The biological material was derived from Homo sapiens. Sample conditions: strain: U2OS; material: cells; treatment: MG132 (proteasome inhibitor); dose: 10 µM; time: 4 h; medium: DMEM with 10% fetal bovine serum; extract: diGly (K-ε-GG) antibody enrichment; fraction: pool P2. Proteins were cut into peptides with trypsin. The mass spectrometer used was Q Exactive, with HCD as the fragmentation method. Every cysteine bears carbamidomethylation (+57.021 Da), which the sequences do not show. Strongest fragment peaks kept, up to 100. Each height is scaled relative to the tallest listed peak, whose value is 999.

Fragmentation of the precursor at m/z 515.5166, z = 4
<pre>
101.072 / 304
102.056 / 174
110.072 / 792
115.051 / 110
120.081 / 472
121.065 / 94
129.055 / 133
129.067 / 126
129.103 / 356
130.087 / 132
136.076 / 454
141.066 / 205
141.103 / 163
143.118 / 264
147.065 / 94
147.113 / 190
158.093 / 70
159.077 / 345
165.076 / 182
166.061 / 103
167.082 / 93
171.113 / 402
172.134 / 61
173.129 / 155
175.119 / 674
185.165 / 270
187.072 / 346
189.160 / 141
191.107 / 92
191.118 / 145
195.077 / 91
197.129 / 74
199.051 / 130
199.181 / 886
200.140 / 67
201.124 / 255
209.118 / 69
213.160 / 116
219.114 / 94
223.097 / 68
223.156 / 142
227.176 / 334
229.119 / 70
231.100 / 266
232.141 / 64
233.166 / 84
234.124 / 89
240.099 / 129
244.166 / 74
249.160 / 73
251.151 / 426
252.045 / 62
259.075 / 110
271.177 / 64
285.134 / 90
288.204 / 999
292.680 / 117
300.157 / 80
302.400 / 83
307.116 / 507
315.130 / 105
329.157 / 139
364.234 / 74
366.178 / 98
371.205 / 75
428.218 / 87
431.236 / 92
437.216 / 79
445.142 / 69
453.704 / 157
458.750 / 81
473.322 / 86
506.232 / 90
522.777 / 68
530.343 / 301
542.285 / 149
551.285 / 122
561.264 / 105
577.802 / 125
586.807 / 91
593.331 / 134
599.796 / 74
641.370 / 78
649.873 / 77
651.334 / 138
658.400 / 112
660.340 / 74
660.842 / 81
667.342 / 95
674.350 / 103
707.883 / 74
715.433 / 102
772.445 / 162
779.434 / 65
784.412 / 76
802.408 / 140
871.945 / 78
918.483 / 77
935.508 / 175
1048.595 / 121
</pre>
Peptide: LGEQM[Oxidation]ADLHLYNQK[GG]LR
Confidence in the match: 0.99
Chemical formula: C88H143N27O28S
Theoretical neutral mass: 2058.0317 Da
Error: +2.7 ppm
Explained intensity: 36%
Protein match: Fructosamine-3-kinase (FN3K, Q9H479)
Residues the ladder does not order: L1-G2, M5-D7
Ions assigned: 101.072: imm. Q | 102.056: imm. E | 110.072: imm. H | 136.076: imm. Y | 143.118: a2 | 158.093: y1-17 | 171.113: b2 | 175.119: y1 | 271.177: y2-17 | 288.204: y2 | 300.157: b3 | 315.130: internal GEQ | 364.234: internal LHL | 366.178: internal DLH | 428.218: b4 | 437.216: internal ADLH | 506.232: b9(2+) | 530.343: y3 | 593.331: y8(2+) | 641.370: y4-17 | 649.873: y9(2+) | 658.400: y4 | 772.445: y5 | 871.945: y13-17(2+) | 918.483: y6-17 | 935.508: y6 | 1048.595: y7